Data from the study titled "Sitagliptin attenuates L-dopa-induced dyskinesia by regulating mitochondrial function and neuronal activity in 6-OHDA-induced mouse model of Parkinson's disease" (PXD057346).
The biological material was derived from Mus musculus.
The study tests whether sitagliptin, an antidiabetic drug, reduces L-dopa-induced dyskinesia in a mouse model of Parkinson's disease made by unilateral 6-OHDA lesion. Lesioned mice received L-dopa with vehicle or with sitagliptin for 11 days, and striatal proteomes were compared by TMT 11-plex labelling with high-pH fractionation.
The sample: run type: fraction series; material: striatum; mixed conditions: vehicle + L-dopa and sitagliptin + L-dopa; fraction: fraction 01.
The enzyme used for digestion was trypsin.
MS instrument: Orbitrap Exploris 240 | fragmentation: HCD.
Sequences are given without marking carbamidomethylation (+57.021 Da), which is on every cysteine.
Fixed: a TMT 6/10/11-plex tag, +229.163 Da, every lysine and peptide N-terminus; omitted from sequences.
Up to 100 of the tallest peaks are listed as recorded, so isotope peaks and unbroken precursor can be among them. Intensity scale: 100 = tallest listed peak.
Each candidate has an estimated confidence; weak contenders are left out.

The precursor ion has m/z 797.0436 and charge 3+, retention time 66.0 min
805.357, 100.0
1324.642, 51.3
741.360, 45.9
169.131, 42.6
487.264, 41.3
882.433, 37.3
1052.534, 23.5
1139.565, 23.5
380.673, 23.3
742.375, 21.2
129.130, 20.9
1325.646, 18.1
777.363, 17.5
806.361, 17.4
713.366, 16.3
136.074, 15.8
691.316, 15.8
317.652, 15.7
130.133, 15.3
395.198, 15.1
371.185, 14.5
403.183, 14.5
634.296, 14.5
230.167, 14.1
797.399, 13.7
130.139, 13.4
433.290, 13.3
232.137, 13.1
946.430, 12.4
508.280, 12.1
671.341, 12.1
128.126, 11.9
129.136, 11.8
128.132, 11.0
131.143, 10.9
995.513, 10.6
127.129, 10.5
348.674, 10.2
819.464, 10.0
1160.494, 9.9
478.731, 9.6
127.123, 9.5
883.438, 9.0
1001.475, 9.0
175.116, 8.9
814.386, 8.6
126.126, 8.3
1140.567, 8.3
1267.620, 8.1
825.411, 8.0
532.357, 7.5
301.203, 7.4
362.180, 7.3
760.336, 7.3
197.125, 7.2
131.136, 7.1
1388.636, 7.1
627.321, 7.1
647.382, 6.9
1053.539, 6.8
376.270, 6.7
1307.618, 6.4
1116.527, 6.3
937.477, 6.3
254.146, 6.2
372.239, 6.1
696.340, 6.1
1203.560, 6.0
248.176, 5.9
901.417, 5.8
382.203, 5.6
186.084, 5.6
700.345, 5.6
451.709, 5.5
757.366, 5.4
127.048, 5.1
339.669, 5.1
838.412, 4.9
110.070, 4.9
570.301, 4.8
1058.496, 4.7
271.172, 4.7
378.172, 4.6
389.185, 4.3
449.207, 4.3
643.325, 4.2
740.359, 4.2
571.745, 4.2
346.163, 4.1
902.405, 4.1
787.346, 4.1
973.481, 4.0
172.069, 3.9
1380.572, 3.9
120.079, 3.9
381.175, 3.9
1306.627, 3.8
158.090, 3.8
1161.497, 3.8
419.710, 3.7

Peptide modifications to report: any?
Yes, the peptide carries oxidation on M4 and oxidation on M15.

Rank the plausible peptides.
AADM(ox)GNPVGQSGLGM(ox)AYLYGR (confident, 99%)

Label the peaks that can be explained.
175.116 (y1 +R), 232.137 (y2 +G), 395.198 (y3 +Y), 508.280 (y4 +L), 671.341 (y5 +Y), 742.375 (y6 +A), 946.430 (y8 +GM(ox)), 1116.527 (y10 +GL), 1203.560 (y11 +S), 1388.636 (y13 +GQ), 301.203 (b1 +A), 372.239 (b2 +A), 487.264 (b3 +D), 634.296 (b4 +M(ox)), 691.316 (b5 +G), 805.357 (b6 +N), 902.405 (b7 +P), 1001.475 (b8 +V), 1058.496 (b9 +G), 158.090 (y1-NH3), 378.172 (y3-NH3), 825.411 (y7-CH4SO), 882.433 (y8-CH4SO), 995.513 (y9-CH4SO), 1052.534 (y10-CH4SO), 1139.565 (y11-CH4SO), 1267.620 (y12-CH4SO), 1324.642 (y13-CH4SO), 570.301 (b4-CH4SO), 627.321 (b5-CH4SO), 741.360 (b6-CH4SO), 787.346 (b6-H2O), 838.412 (b7-CH4SO), 937.477 (b8-CH4SO), 777.363 (a6), 973.481 (a8), 254.146 (PVG internal), 382.203 (PVGQ internal), 136.074 (imm(Y)), 230.167 (intact tag), 126.126 (reporter ion), 127.123 (reporter ion), 127.129 (reporter ion), 128.126 (reporter ion), 128.132 (reporter ion), 129.130 (reporter ion), 129.136 (reporter ion), 130.133 (reporter ion), 130.139 (reporter ion), 131.136 (reporter ion), 131.143 (reporter ion), 806.361 (b6 iso1), 883.438 (y8-CH4SO iso1), 1053.539 (y10-CH4SO iso1), 1140.567 (y11-CH4SO iso1), 1325.646 (y13-CH4SO iso1)

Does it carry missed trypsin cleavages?
Zero missed sites.

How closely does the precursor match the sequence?
Theoretical m/z = 797.0541, thus error = -13.2 ppm.